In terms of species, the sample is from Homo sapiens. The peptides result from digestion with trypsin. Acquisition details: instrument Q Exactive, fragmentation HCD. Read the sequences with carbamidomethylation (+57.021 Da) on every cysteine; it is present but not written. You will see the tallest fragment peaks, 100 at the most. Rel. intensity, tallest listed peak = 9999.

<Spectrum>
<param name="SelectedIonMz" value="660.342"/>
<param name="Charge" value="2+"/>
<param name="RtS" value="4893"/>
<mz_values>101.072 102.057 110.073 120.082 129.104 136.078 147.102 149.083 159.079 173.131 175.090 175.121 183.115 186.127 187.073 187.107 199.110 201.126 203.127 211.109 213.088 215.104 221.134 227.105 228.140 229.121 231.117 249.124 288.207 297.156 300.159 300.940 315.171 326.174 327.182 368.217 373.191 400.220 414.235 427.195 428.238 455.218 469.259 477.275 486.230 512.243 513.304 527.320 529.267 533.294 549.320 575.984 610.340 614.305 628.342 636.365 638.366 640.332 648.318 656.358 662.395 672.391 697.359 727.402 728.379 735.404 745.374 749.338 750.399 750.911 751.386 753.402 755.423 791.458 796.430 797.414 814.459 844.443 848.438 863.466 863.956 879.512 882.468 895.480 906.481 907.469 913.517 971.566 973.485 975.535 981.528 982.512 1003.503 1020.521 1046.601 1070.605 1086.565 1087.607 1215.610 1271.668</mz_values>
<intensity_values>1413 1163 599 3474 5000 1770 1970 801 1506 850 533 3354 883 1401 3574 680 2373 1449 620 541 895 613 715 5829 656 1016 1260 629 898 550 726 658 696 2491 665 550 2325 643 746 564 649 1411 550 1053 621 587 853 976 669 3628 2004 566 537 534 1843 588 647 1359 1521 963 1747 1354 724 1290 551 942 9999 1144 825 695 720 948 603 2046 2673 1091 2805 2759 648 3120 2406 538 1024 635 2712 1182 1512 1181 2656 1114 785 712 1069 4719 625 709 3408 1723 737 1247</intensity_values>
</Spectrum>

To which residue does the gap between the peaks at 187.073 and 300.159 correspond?
The gap is 113.086, which matches leucine or isoleucine (L/I), residue mass 113.084.

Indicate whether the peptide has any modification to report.
No.

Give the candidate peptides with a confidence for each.
* DALNDEINFLR	confident

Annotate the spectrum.
Imm-E = 102.057, Imm-F = 120.082, a2 = 159.079, y1 = 175.121, b2 = 187.073, y2 = 288.207, b3 = 300.159, y4 = 549.320, y5 = 662.395, y6 = 791.458, y7 = 906.481, y8-17 = 1003.503, y8 = 1020.521

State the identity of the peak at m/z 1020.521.
mz=1020.521; ion=y8; description=the last 8 residues (NDEINFLR), charge 1+

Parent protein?
Keratin, type II cytoskeletal 7 (KRT7, P08729), residues 216 to 226.